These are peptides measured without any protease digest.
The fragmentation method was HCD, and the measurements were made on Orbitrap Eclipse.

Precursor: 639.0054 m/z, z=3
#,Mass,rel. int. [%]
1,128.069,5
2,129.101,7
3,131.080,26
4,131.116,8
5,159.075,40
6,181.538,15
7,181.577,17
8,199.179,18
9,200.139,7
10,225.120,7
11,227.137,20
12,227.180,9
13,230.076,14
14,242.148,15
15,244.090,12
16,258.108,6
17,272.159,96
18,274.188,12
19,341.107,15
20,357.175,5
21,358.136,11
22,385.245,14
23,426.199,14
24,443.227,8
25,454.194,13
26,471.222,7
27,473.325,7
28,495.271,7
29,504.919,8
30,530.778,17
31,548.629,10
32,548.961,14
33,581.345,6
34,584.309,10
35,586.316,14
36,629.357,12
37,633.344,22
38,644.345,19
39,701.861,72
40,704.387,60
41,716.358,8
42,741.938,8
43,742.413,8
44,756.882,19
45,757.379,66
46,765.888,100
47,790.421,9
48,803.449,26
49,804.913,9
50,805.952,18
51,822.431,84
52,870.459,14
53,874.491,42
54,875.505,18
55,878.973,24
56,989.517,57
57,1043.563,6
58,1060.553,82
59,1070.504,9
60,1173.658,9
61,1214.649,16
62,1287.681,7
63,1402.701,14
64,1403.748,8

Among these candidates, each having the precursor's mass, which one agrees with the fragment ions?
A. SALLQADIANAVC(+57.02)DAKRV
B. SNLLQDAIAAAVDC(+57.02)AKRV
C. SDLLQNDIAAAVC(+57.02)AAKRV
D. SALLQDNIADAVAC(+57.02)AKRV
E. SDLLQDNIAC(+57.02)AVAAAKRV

D, i.e. SALLQDNIADAVAC(+57.02)AKRV. For the b and y ions, the match counts are 10 for A, 8 for B, 5 for C, 21 for D and 2 for E.

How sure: 99%
Peak assignments: {"274.188": "y2", "473.325": "y4", "633.344": "y5", "704.387": "y6", "803.449": "y7", "874.491": "y8", "989.517": "y9", "495.271": "y9^2+", "1060.553": "y10", "530.778": "y10^2+", "1173.658": "y11", "1287.681": "y12", "644.345": "y12^2+", "1402.701": "y13", "701.861": "y13^2+", "765.888": "y14^2+", "822.431": "y15^2+", "878.973": "y16^2+", "586.316": "y16^3+", "159.075": "b2", "272.159": "b3", "385.245": "b4", "756.882": "y14-H2O^2+", "757.379": "y14-NH3^2+", "870.459": "y16-NH3^2+", "131.080": "a2", "200.139": "int(AK)", "230.076": "int(DN)", "242.148": "int(LQ)", "258.108": "int(ADA)", "357.175": "int(LQD)", "358.136": "int(QDN)", "471.222": "int(LQDN)"}